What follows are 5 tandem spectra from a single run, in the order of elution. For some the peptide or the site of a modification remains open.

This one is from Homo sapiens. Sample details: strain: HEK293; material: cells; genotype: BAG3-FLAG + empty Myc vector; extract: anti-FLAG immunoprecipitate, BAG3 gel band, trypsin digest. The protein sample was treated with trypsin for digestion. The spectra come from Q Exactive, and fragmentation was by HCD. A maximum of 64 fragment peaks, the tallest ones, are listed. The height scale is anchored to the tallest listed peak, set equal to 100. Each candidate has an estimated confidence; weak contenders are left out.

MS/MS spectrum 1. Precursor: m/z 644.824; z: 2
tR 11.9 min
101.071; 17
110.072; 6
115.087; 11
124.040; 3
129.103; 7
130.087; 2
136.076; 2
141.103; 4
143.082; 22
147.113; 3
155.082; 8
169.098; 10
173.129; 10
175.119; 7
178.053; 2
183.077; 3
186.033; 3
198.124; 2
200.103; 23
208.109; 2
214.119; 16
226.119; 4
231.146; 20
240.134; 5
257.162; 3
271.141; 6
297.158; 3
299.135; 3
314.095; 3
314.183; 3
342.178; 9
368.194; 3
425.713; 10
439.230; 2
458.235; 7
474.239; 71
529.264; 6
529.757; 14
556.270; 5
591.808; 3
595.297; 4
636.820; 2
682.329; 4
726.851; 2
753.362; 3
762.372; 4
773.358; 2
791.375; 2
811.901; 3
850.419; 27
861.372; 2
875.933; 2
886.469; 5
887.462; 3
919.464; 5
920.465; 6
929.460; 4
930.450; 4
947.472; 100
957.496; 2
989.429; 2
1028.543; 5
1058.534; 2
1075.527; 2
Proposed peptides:
- AAAQPPASHGPER (0.99)
Calculated mass: 1287.6320 Da
Share of listed intensity explained: 77%
Cleavages seen: 9 of 12
Observed mass: 1287.633 Da
Annotated peaks:
101.071; 17 immonium Q
110.072; 6 immonium H
115.087; 11 a2
124.040; 3 unknown
129.103; 7 unknown
130.087; 2 unknown
136.076; 2 unknown
141.103; 4 int(PA-CO)
143.082; 22 b2
147.113; 3 unknown
155.082; 8 int(GP)
169.098; 10 int(PA)
173.129; 10 unknown
175.119; 7 y1
178.053; 2 unknown
183.077; 3 unknown
186.033; 3 unknown
198.124; 2 int(QP-CO)
200.103; 23 int(AQ)
208.109; 2 unknown
214.119; 16 b3
226.119; 4 int(QP)
231.146; 20 unknown
240.134; 5 unknown
257.162; 3 unknown
271.141; 6 int(AAQ)
297.158; 3 int(AQP)
299.135; 3 unknown
314.095; 3 unknown
314.183; 3 a4
342.178; 9 b4
368.194; 3 int(AAQP)
425.713; 10 y8++
439.230; 2 b5
458.235; 7 y4
474.239; 71 y9++
529.264; 6 y10-H2O++
529.757; 14 y10-NH3++
556.270; 5 unknown
591.808; 3 unknown
595.297; 4 y5
636.820; 2 unknown
682.329; 4 y6
726.851; 2 unknown
753.362; 3 y7
762.372; 4 unknown
773.358; 2 unknown
791.375; 2 unknown
811.901; 3 unknown
850.419; 27 y8
861.372; 2 unknown
875.933; 2 unknown
886.469; 5 unknown
887.462; 3 unknown
919.464; 5 unknown
920.465; 6 unknown
929.460; 4 y9-H2O
930.450; 4 y9-NH3
947.472; 100 y9
957.496; 2 unknown
989.429; 2 unknown
1028.543; 5 unknown
1058.534; 2 unknown
1075.527; 2 y10

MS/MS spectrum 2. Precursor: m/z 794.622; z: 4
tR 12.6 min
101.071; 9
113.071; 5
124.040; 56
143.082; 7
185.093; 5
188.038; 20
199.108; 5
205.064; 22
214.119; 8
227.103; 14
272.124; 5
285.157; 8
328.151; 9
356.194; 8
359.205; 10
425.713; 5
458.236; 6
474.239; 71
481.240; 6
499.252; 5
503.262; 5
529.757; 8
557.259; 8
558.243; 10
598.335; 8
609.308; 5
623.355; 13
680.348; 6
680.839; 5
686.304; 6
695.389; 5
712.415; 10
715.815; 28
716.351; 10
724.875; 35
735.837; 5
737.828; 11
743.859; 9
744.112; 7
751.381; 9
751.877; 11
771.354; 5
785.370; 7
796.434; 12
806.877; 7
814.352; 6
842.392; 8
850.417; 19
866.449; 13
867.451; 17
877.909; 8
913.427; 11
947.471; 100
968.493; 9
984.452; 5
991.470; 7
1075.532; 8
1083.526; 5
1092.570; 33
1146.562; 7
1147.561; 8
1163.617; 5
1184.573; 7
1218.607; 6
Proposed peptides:
- GM[+15.9949]PETTQPDKQC[+57.0215]GQVAAAAAAQPPASHGPER via the M+1 peak (0.55)
- GM[+15.9949]PETTQ[+0.9840]PDKQC[+57.0215]GQVAAAAAAQPPASHGPER (0.10)
- GM[+15.9949]PETTQPDKQC[+57.0215]GQ[+0.9840]VAAAAAAQPPASHGPER (0.10)
- GM[+15.9949]PETTQPDKQ[+0.9840]C[+57.0215]GQVAAAAAAQPPASHGPER (0.10)
Observed mass: 3174.459 Da (M+1 peak)
Annotated peaks for the first candidate:
101.071; 9 immonium Q
113.071; 5 unknown
124.040; 56 unknown
143.082; 7 unknown
185.093; 5 unknown
188.038; 20 unknown
199.108; 5 unknown
205.064; 22 b2
214.119; 8 int(AAA)
227.103; 14 unknown
272.124; 5 unknown
285.157; 8 int(GQV)
328.151; 9 int(PET)
356.194; 8 int(GQVA)
359.205; 10 unknown
425.713; 5 y8++
458.236; 6 y4
474.239; 71 y9++
481.240; 6 unknown
499.252; 5 unknown
503.262; 5 unknown
529.757; 8 y10-NH3++
557.259; 8 int(PETTQ)
558.243; 10 unknown
598.335; 8 unknown
609.308; 5 y12++
623.355; 13 unknown
680.348; 6 y14++
680.839; 5 unknown
686.304; 6 unknown
695.389; 5 unknown
712.415; 10 unknown
715.815; 28 unknown
716.351; 10 unknown
724.875; 35 unknown
735.837; 5 unknown
737.828; 11 unknown
743.859; 9 unknown
744.112; 7 unknown
751.381; 9 y16++
751.877; 11 y16++ isotope
771.354; 5 unknown
785.370; 7 unknown
796.434; 12 unknown
806.877; 7 unknown
814.352; 6 unknown
842.392; 8 unknown
850.417; 19 y8
866.449; 13 unknown
867.451; 17 unknown
877.909; 8 unknown
913.427; 11 unknown
947.471; 100 y9
968.493; 9 unknown
984.452; 5 unknown
991.470; 7 unknown
1075.532; 8 y10
1083.526; 5 unknown
1092.570; 33 unknown
1146.562; 7 y11
1147.561; 8 y11 isotope
1163.617; 5 unknown
1184.573; 7 unknown
1218.607; 6 unknown

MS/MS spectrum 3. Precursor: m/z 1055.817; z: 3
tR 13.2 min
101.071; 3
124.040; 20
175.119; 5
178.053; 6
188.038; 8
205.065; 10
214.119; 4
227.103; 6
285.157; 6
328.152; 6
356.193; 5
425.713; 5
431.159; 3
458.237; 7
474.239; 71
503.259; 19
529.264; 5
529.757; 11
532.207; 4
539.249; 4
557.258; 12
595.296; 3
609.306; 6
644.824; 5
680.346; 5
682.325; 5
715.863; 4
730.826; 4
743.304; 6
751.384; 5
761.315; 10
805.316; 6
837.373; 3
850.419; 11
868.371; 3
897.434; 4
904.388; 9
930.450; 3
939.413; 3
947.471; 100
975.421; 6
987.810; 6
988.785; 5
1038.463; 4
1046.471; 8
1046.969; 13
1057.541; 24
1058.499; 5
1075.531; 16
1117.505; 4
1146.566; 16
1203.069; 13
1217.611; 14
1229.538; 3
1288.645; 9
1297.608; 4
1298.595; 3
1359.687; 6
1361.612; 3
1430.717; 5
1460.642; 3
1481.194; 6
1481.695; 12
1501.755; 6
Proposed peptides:
- GM[+15.9949]PETTQPDKQC[+47.9847]GQVAAAAAAQPPASHGPER (0.80)
Observed mass: 3164.429 Da
Annotated peaks:
101.071; 3 immonium Q
124.040; 20 unknown
175.119; 5 y1
178.053; 6 unknown
188.038; 8 unknown
205.065; 10 b2
214.119; 4 int(AAA)
227.103; 6 int(PE)
285.157; 6 int(GQV)
328.152; 6 int(PET)
356.193; 5 int(GQVA)
425.713; 5 y8++
431.159; 3 b4
458.237; 7 y4
474.239; 71 y9++
503.259; 19 unknown
529.264; 5 y10-H2O++
529.757; 11 y10-NH3++
532.207; 4 b5
539.249; 4 unknown
557.258; 12 int(PETTQ)
595.296; 3 y5
609.306; 6 y12++
644.824; 5 y13++
680.346; 5 y14++
682.325; 5 y6
715.863; 4 y15++
730.826; 4 unknown
743.304; 6 b7-H2O
751.384; 5 y16++
761.315; 10 b7
805.316; 6 unknown
837.373; 3 unknown
850.419; 11 y8
868.371; 3 b16++
897.434; 4 unknown
904.388; 9 unknown
930.450; 3 y9-NH3
939.413; 3 b18++
947.471; 100 y9
975.421; 6 unknown
987.810; 6 unknown
988.785; 5 unknown
1038.463; 4 unknown
1046.471; 8 unknown
1046.969; 13 unknown
1057.541; 24 unknown
1058.499; 5 y10-NH3
1075.531; 16 y10
1117.505; 4 unknown
1146.566; 16 y11
1203.069; 13 y24++
1217.611; 14 y12
1229.538; 3 b11
1288.645; 9 y13
1297.608; 4 unknown
1298.595; 3 unknown
1359.687; 6 y14
1361.612; 3 unknown
1430.717; 5 y15
1460.642; 3 unknown
1481.194; 6 y29++
1481.695; 12 y29++ isotope
1501.755; 6 y16

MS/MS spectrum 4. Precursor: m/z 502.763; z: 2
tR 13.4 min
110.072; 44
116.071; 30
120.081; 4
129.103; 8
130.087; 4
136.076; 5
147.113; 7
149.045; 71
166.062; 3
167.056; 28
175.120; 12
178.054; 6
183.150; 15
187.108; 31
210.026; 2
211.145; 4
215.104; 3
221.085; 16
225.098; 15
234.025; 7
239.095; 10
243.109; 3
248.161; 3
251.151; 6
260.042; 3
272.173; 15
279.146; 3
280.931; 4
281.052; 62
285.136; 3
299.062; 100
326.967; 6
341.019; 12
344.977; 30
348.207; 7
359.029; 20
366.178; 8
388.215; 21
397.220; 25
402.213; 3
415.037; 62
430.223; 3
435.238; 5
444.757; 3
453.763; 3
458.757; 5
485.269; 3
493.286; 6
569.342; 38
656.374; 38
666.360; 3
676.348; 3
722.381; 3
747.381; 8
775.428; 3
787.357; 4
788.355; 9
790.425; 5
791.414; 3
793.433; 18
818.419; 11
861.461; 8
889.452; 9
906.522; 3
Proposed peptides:
- FRTEAAAAAP (0.50)
Observed mass: 1003.511 Da
Annotated peaks:
110.072; 44 unknown
116.071; 30 y1
120.081; 4 immonium F
129.103; 8 unknown
130.087; 4 unknown
136.076; 5 unknown
147.113; 7 unknown
149.045; 71 unknown
166.062; 3 unknown
167.056; 28 unknown
175.120; 12 unknown
178.054; 6 unknown
183.150; 15 unknown
187.108; 31 y2
210.026; 2 unknown
211.145; 4 unknown
215.104; 3 unknown
221.085; 16 unknown
225.098; 15 unknown
234.025; 7 unknown
239.095; 10 unknown
243.109; 3 unknown
248.161; 3 unknown
251.151; 6 unknown
260.042; 3 unknown
272.173; 15 unknown
279.146; 3 unknown
280.931; 4 unknown
281.052; 62 unknown
285.136; 3 unknown
299.062; 100 unknown
326.967; 6 unknown
341.019; 12 unknown
344.977; 30 unknown
348.207; 7 unknown
359.029; 20 unknown
366.178; 8 unknown
388.215; 21 unknown
397.220; 25 unknown
402.213; 3 unknown
415.037; 62 unknown
430.223; 3 unknown
435.238; 5 unknown
444.757; 3 unknown
453.763; 3 unknown
458.757; 5 unknown
485.269; 3 unknown
493.286; 6 unknown
569.342; 38 unknown
656.374; 38 unknown
666.360; 3 unknown
676.348; 3 b6
722.381; 3 unknown
747.381; 8 b7
775.428; 3 unknown
787.357; 4 unknown
788.355; 9 unknown
790.425; 5 a8
791.414; 3 unknown
793.433; 18 unknown
818.419; 11 b8
861.461; 8 a9
889.452; 9 b9
906.522; 3 unknown

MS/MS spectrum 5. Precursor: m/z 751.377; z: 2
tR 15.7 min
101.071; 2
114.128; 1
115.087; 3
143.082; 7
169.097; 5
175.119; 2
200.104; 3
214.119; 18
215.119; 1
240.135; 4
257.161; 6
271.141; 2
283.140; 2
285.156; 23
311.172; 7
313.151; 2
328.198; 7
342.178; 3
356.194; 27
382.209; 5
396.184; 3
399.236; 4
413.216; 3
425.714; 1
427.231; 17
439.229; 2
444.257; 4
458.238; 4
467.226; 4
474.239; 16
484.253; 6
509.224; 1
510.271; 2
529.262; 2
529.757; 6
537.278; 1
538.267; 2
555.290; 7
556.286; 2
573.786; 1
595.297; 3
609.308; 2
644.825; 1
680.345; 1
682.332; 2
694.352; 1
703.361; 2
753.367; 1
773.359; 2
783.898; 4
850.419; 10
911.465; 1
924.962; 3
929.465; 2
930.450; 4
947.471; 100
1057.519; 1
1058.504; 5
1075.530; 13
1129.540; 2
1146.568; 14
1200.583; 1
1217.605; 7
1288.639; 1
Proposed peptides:
- AAAAAAQPPASHGPER (0.99)
Calculated mass: 1500.7433 Da
Share of listed intensity explained: 85%
Cleavages seen: 12 of 15
Observed mass: 1500.739 Da
Annotated peaks:
101.071; 2 immonium Q
114.128; 1 unknown
115.087; 3 a2
143.082; 7 b2
169.097; 5 int(PA)
175.119; 2 y1
200.104; 3 int(AQ)
214.119; 18 b3
215.119; 1 unknown
240.135; 4 unknown
257.161; 6 a4
271.141; 2 int(AAQ)
283.140; 2 unknown
285.156; 23 b4
311.172; 7 unknown
313.151; 2 unknown
328.198; 7 a5
342.178; 3 int(AAAQ)
356.194; 27 b5
382.209; 5 unknown
396.184; 3 unknown
399.236; 4 a6
413.216; 3 unknown
425.714; 1 y8++
427.231; 17 b6
439.229; 2 unknown
444.257; 4 unknown
458.238; 4 y4
467.226; 4 unknown
474.239; 16 y9++
484.253; 6 unknown
509.224; 1 unknown
510.271; 2 unknown
529.262; 2 y10-H2O++
529.757; 6 y10-NH3++
537.278; 1 b7-H2O
538.267; 2 y10++
555.290; 7 b7
556.286; 2 unknown
573.786; 1 y11++
595.297; 3 y5
609.308; 2 y12++
644.825; 1 y13++
680.345; 1 y14++
682.332; 2 y6
694.352; 1 unknown
703.361; 2 unknown
753.367; 1 y7
773.359; 2 unknown
783.898; 4 unknown
850.419; 10 y8
911.465; 1 unknown
924.962; 3 unknown
929.465; 2 y9-H2O
930.450; 4 y9-NH3
947.471; 100 y9
1057.519; 1 y10-H2O
1058.504; 5 y10-NH3
1075.530; 13 y10
1129.540; 2 y11-NH3
1146.568; 14 y11
1200.583; 1 y12-NH3
1217.605; 7 y12
1288.639; 1 y13